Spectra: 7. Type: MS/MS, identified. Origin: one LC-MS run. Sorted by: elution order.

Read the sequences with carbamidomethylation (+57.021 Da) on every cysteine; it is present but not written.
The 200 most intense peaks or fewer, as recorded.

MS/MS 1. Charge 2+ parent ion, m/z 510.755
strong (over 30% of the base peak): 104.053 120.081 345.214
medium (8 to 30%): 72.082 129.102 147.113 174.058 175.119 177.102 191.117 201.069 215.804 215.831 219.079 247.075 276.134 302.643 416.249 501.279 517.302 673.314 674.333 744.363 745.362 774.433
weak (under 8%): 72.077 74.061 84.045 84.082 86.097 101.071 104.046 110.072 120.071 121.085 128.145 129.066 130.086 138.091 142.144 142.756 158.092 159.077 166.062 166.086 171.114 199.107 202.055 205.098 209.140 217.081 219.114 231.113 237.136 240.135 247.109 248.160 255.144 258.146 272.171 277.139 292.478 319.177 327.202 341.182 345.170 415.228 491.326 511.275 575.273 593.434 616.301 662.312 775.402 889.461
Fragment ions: 175.119 = y1 +R | 272.171 = y2 +P | 501.279 = y4 +QT | 616.301 = y5 +D | 744.363 = y7 +AG | 129.066 = b2 +AG | 276.134 = b3 +F | 158.092 = y1-NH3 | 255.144 = y2-NH3 | 101.071 = a2 | 74.061 = immonium T | 84.045 = immonium Q-NH3 | 120.081 = immonium F | 121.085 = immonium F isotope | 277.139 = b3 isotope | 745.362 = y7 isotope
Best match: AGFAGDQTPR via the M+1 peak
Conf.: 0.90
Explained intensity: 31%
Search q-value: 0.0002
Precursor neutral mass: 1019.495 Da (M+1 peak)

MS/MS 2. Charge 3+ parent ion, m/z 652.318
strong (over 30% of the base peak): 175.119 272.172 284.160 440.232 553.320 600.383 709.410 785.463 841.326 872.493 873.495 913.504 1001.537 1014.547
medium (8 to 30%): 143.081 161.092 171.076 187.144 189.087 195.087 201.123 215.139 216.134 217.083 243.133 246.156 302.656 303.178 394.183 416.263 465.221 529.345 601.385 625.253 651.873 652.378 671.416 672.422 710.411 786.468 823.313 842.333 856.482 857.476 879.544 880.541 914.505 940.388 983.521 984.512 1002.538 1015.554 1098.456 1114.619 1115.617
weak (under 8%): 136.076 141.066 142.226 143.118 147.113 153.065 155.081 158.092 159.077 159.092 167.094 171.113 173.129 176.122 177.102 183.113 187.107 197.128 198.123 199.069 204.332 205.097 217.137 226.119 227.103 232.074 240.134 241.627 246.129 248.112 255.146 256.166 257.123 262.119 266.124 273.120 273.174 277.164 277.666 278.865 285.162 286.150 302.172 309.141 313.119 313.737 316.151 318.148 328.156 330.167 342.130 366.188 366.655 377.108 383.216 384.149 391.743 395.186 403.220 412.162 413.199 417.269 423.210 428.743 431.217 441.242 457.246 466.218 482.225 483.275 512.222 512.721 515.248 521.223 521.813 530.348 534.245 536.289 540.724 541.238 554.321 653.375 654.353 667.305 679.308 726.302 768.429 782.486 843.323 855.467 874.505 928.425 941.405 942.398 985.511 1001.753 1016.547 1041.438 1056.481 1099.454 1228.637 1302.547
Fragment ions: 175.119 = y1 +R | 246.156 = y2 +A | 383.216 = y3 +H | 440.232 = y4 +G | 553.320 = y5 +L | 277.164 = y5²⁺ | 709.410 = y7 +GV | 856.482 = y8 +F | 428.743 = y8²⁺ | 913.504 = y9 +G | 457.246 = y9²⁺ | 1014.547 = y10 +T | 1228.637 = y12 +DV | 195.087 = b2 +HG | 266.124 = b3 +A | 394.183 = b4 +Q | 465.221 = b5 +A | 625.253 = b6 +C | 726.302 = b7 +T | 841.326 = b8 +D | 940.388 = b9 +V | 1041.438 = b10 +T | 521.223 = b10²⁺ | 1098.456 = b11 +G | 1302.547 = b13 +FG | 158.092 = y1-NH3 | 366.188 = y3-NH3 | 423.210 = y4-NH3 | 536.289 = y5-NH3 | 248.112 = b3-H2O | 823.313 = b8-H2O | 412.162 = b8-H2O²⁺ | 512.222 = b10-H2O²⁺ | 540.724 = b11-H2O²⁺ | 167.094 = a2 | 257.123 = int(GAQ) | 262.119 = int(GFG) | 316.151 = int(TDV) | 176.122 = y1 isotope | 277.666 = y5²⁺ isotope | 395.186 = b4 isotope | 512.721 = b10-H2O²⁺ isotope | 554.321 = y5 isotope | 710.411 = y7 isotope | 842.333 = b8 isotope | 914.505 = y9 isotope | 1015.554 = y10 isotope | 1099.454 = b11 isotope
Best match: HGAQACTDVTGFGVLGHAR via the M+1 peak
Conf.: 0.99
Explained intensity: 38%
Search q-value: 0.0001
Precursor neutral mass: 1953.932 Da (M+1 peak)

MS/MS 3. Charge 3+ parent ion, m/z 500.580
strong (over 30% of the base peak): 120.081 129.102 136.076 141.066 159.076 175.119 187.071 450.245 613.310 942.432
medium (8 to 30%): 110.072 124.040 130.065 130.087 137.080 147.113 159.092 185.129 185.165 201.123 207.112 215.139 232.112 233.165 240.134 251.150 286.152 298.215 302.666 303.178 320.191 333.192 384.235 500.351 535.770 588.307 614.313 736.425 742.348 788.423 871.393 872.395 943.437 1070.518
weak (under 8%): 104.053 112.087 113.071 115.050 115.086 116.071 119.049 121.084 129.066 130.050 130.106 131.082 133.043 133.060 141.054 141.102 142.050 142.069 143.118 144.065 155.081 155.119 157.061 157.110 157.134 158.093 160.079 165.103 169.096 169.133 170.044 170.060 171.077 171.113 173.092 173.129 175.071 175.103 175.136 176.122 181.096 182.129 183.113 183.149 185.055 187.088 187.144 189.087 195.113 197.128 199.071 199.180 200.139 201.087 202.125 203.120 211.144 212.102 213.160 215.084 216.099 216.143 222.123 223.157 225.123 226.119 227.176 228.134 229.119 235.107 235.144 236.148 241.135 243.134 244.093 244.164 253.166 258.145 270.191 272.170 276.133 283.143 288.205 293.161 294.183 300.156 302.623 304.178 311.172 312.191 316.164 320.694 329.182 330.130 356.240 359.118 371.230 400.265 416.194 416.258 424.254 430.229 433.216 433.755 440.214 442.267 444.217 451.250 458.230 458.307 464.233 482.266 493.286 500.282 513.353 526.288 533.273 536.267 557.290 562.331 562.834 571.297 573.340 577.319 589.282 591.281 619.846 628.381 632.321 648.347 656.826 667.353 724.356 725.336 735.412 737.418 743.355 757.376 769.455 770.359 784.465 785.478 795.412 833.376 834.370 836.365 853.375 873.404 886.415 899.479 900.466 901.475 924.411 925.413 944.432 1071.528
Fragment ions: 175.119 = y1 +R | 303.178 = y2 +Q | 450.245 = y3 +F | 613.310 = y4 +Y | 742.348 = y5 +E | 871.393 = y6 +E | 942.432 = y7 +A | 1070.518 = y8 +K | 535.770 = y8²⁺ | 656.826 = y10²⁺ +LE | 187.071 = b2 +GE | 300.156 = b3 +L | 557.290 = b5 +EK | 757.376 = b7 +AE | 886.415 = b8 +E | 157.110 = y1-H2O | 158.093 = y1-NH3 | 286.152 = y2-NH3 | 433.216 = y3-NH3 | 853.375 = y6-H2O | 924.411 = y7-H2O | 925.413 = y7-NH3 | 591.281 = y9-H2O²⁺ | 159.076 = a2 | 173.092 = int(AE-CO) | 200.139 = int(KA) | 201.087 = int(AE) | 215.139 = int(EL-CO) | 225.123 = int(EL-H2O) | 240.134 = int(EK-H2O) | 243.134 = int(EL) | 258.145 = int(EK) | 276.133 = int(FQ) | 311.172 = int(EKA-H2O) | 329.182 = int(EKA) | 330.130 = int(AEE) | 371.230 = int(LEK) | 442.267 = int(LEKA) | 112.087 = immonium R-NH3 | 120.081 = immonium F | 136.076 = immonium Y | 121.084 = immonium F isotope | 137.080 = immonium Y isotope | 160.079 = a2 isotope | 176.122 = y1 isotope | 216.143 = int(EL-CO) isotope | 304.178 = y2 isotope | 451.250 = y3 isotope | 536.267 = y8²⁺ isotope | 614.313 = y4 isotope | 743.355 = y5 isotope | 872.395 = y6 isotope | 873.404 = y6 2nd isotope | 943.437 = y7 isotope | 944.432 = y7 2nd isotope | 1071.528 = y8 isotope
Best match: GELEKAEEYFQR via the M+1 peak
Conf.: 0.99
Explained intensity: 48%
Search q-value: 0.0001
Precursor neutral mass: 1498.718 Da (M+1 peak)

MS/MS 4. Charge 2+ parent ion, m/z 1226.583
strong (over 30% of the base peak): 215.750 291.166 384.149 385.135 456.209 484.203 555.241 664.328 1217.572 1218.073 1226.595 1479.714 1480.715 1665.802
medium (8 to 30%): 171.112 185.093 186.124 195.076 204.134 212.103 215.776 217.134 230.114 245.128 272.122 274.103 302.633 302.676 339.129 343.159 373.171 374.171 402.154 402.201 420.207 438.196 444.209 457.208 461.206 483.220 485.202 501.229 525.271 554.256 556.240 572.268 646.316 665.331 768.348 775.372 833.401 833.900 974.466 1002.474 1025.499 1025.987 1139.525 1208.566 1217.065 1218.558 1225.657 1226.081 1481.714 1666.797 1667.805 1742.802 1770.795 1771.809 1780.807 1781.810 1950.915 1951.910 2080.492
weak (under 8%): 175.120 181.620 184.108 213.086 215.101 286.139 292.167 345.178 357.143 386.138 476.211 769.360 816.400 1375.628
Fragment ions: 204.134 = y2 +GK | 291.166 = y3 +S | 420.207 = y4 +E | 664.328 = y6 +PF | 1139.525 = y10 | 1479.714 = y13 +PSR | 1665.802 = y14 +W | 833.401 = y14²⁺ | 1780.807 = y15 +D | 1950.915 = y17 +AV | 1025.499 = y18²⁺ +V | 230.114 = b2 +QT | 402.154 = b4 +GD | 501.229 = b5 +V | 572.268 = b6 +A | 186.124 = y2-H2O | 402.201 = y4-H2O | 646.316 = y6-H2O | 775.372 = y7-NH3 | 212.103 = b2-H2O | 213.086 = b2-NH3 | 384.149 = b4-H2O | 385.135 = b4-NH3 | 483.220 = b5-H2O | 484.203 = b5-NH3 | 554.256 = b6-H2O | 555.241 = b6-NH3 | 768.348 = b8-H2O | 1770.795 = b16-NH3 | 1217.065 = precursor-H2O²⁺ | 1217.572 = precursor-NH3²⁺ | 1226.081 = precursor²⁺ | 171.112 = int(VA) | 185.093 = int(PS) | 215.101 = int(DV) | 217.134 = int(PF-CO) | 245.128 = int(PF) | 272.122 = int(GDV) | 274.103 = int(TGD) | 286.139 = int(DVA) | 343.159 = int(GDVA) | 373.171 = int(TGDV) | 374.171 = int(PFE) | 476.211 = int(PSYQ) | 292.167 = y3 isotope | 386.138 = b4-NH3 isotope | 485.202 = b5-NH3 isotope | 556.240 = b6-NH3 isotope | 665.331 = y6 isotope | 833.900 = y14²⁺ isotope | 1218.073 = precursor-NH3²⁺ isotope | 1480.715 = y13 isotope | 1481.714 = y13 2nd isotope | 1666.797 = y14 isotope | 1667.805 = y14 2nd isotope | 1771.809 = b16-NH3 isotope | 1781.810 = y15 isotope | 1951.910 = y17 isotope
Best match: QTGDVAVDWPSRPSYQPFESGK via the M+1 peak
Conf.: 0.99
Explained intensity: 75%
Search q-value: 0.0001
Precursor neutral mass: 2451.151 Da (M+1 peak)

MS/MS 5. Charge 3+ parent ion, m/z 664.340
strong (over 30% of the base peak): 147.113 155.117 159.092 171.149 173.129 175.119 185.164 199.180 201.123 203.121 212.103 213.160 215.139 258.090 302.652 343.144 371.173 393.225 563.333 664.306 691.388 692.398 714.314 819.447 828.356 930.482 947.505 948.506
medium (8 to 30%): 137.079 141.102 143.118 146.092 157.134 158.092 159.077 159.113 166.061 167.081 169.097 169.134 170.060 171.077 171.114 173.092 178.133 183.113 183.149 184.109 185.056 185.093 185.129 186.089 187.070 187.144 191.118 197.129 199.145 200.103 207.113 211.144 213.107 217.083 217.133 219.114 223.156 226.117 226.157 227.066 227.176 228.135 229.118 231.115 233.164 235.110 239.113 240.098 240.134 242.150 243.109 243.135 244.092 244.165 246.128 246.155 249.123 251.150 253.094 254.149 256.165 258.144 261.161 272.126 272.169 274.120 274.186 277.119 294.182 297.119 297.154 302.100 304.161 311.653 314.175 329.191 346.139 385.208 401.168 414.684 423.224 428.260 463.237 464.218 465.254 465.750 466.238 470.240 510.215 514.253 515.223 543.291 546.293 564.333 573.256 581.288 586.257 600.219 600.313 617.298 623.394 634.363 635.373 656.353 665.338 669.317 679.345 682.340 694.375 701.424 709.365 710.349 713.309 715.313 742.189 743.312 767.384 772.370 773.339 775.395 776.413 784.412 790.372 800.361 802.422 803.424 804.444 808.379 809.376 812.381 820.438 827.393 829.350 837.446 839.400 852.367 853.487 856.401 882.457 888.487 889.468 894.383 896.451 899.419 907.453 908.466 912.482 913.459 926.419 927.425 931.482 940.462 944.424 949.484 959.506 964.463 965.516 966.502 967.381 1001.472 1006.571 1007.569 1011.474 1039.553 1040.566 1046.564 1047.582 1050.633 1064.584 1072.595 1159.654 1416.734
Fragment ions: 175.119 = y1 +R | 246.155 = y2 +A | 393.225 = y3 +F | 563.333 = y5 +GI | 634.363 = y6 +A | 691.388 = y7 +G | 819.447 = y8 +Q | 947.505 = y9 +Q | 1046.564 = y10 +V | 1159.654 = y11 +L | 1416.734 = y13 +PC | 231.115 = b2 +VM | 573.256 = b5 +PNM | 158.092 = y1-NH3 | 802.422 = y8-NH3 | 930.482 = y9-NH3 | 203.121 = a2 | 186.089 = int(GAG) | 242.150 = int(AGI) | 343.144 = int(MPN) | 371.173 = int(PCL) | 470.240 = int(PCLV) | 713.309 = int(PNMPCL) | 564.333 = y5 isotope | 714.314 = int(PNMPCL) isotope | 715.313 = int(PNMPCL) 2nd isotope | 803.424 = y8-NH3 isotope | 931.482 = y9-NH3 isotope | 948.506 = y9 isotope
Best match: VMPNMPCLVQQGAGIFAR via the M+2 peak
Conf.: 0.90
Explained intensity: 24%
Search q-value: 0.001
Precursor neutral mass: 1989.998 Da (M+2 peak)

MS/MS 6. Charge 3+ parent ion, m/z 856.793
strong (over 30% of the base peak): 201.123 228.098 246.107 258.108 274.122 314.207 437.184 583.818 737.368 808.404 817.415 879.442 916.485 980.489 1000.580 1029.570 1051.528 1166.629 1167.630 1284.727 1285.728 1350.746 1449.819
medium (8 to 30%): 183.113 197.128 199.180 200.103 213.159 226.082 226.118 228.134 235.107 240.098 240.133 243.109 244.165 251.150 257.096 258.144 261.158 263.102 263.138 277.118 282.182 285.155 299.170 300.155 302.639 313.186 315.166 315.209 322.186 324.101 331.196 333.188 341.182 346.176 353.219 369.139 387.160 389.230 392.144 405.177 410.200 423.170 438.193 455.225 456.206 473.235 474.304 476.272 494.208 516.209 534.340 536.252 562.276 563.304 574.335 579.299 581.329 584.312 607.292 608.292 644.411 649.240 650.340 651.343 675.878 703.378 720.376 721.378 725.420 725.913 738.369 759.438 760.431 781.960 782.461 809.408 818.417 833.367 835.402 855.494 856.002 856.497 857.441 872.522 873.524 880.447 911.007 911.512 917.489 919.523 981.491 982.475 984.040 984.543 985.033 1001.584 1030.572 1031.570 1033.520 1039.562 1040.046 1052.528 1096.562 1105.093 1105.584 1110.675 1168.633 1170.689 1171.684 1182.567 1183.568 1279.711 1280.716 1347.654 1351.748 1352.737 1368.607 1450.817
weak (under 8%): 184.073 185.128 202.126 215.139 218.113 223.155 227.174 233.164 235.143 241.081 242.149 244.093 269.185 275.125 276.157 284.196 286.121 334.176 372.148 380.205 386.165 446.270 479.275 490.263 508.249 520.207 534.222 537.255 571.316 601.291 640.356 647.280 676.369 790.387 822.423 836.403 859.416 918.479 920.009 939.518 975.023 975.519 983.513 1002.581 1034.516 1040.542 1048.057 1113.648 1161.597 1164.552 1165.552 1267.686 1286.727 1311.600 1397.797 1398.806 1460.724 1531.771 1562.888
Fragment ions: 333.188 = y3 +ASR | 446.270 = y4 +I | 574.335 = y5 +Q | 703.378 = y6 +E | 817.415 = y7 +N | 916.485 = y8 +V | 1029.570 = y9 +L | 1166.629 = y10 +H | 583.818 = y10²⁺ | 1279.711 = y11 +I | 640.356 = y11²⁺ | 1350.746 = y12 +A | 675.878 = y12²⁺ | 1449.819 = y13 +V | 725.420 = y13²⁺ | 1562.888 = y14 +I | 781.960 = y14²⁺ | 919.523 = y16²⁺ +QF | 984.040 = y17²⁺ +E | 1105.093 = y19²⁺ +NQ | 246.107 = b3 +TGS | 473.235 = b5 +LN | 601.291 = b6 +Q | 911.007 = y16-NH3²⁺ | 975.023 = y17-H2O²⁺ | 1039.562 = y18-NH3²⁺ | 228.098 = b3-H2O | 341.182 = b4-H2O | 455.225 = b5-H2O | 456.206 = b5-NH3 | 218.113 = a3 | 240.133 = int(GSL-H2O) | 258.144 = int(GSL) | 284.196 = int(IVA) | 313.186 = int(QIA) | 315.166 = int(SLN) | 322.186 = int(AIH) | 386.165 = int(QEQ) | 405.177 = int(EQF) | 782.461 = y14²⁺ isotope | 818.417 = y7 isotope | 911.512 = y16-NH3²⁺ isotope | 917.489 = y8 isotope | 975.519 = y17-H2O²⁺ isotope | 984.543 = y17²⁺ isotope | 1030.572 = y9 isotope | 1031.570 = y9 2nd isotope | 1167.630 = y10 isotope | 1168.633 = y10 2nd isotope | 1280.716 = y11 isotope | 1351.748 = y12 isotope | 1450.817 = y13 isotope
Best match: TGSLNQEQFIVAIHLVNEQIASR via the M+1 peak
Conf.: 0.99
Explained intensity: 34%
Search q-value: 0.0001
Precursor neutral mass: 2567.357 Da (M+1 peak)

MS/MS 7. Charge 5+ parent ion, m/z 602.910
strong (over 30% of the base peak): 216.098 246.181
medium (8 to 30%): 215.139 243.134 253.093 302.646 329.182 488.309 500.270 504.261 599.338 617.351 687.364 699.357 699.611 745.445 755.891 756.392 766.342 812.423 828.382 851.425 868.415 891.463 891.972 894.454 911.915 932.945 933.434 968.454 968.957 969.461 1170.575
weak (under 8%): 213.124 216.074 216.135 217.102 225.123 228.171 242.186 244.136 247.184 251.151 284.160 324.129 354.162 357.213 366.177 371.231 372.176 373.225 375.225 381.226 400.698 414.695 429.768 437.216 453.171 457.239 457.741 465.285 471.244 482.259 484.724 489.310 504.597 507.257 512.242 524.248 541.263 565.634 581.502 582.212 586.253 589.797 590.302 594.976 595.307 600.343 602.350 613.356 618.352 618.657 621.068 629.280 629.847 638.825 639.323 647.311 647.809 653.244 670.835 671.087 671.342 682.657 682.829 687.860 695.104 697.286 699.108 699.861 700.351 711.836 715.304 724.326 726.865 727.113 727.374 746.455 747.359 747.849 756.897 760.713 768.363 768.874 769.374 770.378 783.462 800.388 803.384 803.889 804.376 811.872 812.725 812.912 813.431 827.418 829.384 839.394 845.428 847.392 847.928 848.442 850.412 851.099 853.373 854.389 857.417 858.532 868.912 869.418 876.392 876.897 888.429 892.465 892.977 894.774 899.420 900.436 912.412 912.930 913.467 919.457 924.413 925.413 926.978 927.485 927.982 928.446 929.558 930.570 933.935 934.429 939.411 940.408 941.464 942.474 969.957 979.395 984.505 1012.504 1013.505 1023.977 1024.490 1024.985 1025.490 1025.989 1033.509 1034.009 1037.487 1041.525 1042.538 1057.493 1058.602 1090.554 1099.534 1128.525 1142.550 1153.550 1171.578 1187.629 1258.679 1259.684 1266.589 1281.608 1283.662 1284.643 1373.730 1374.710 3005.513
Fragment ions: 246.181 = y2 +VK | 375.225 = y3 +E | 488.309 = y4 +L | 617.351 = y5 +E | 745.445 = y6 +K | 373.225 = y6²⁺ | 858.532 = y7 +L | 429.768 = y7²⁺ | 929.558 = y8 +A | 465.285 = y8²⁺ | 1058.602 = y9 +E | 1187.629 = y10 +E | 1258.679 = y11 +A | 629.847 = y11²⁺ | 1373.730 = y12 +D | 687.364 = y12²⁺ | 755.891 = y13²⁺ +H | 504.261 = y13³⁺ | 812.423 = y14²⁺ +L | 565.634 = y15³⁺ +A | 891.463 = y16²⁺ +S | 926.978 = y17²⁺ +A | 827.418 = y22³⁺ | 851.099 = y23³⁺ +A | 216.098 = b2 +SQ | 329.182 = b3 +L | 228.171 = y2-H2O | 357.213 = y3-H2O | 599.338 = y5-H2O | 512.242 = b5-NH3 | 215.139 = int(LE-CO) | 225.123 = int(LE-H2O) | 242.186 = int(LK) | 243.134 = int(LE) | 251.151 = int(LH) | 253.093 = int(HD) | 324.129 = int(HDA) | 366.177 = int(LHD) | 371.231 = int(LKE) | 372.176 = int(ELE) | 437.216 = int(ALHD) | 453.171 = int(HDAE) | 471.244 = int(ELEV) | 500.270 = int(KELE) | 217.102 = b2 isotope | 244.136 = int(LE) isotope | 247.184 = y2 isotope | 489.310 = y4 isotope | 504.597 = y13³⁺ isotope | 600.343 = y5-H2O isotope | 618.352 = y5 isotope | 687.860 = y12²⁺ isotope | 746.455 = y6 isotope | 756.392 = y13²⁺ isotope | 756.897 = y13²⁺ 2nd isotope | 891.972 = y16²⁺ isotope | 927.485 = y17²⁺ isotope | 927.982 = y17²⁺ 2nd isotope | 1259.684 = y11 isotope
Best match: SQLEAERDNLASALHDAEEALKELEVK via the M+2 peak
Conf.: 0.95
Explained intensity: 47%
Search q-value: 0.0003
Precursor neutral mass: 3009.514 Da (M+2 peak)

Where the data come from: The sample derives from Echinococcus multilocularis. Vesicle tissue lysed in 8 M urea, reduced, alkylated, short SDS-PAGE, lane cut into five slices, in-gel trypsin digestion; nanoLC C18 40-min gradient on Q Exactive, data-dependent top-10 label-free acquisition. Sample details: material: metacestode vesicle tissue; method: nanoLC C18, Q Exactive, data-dependent label-free. For digestion, trypsin was used. Fragmentation method: HCD.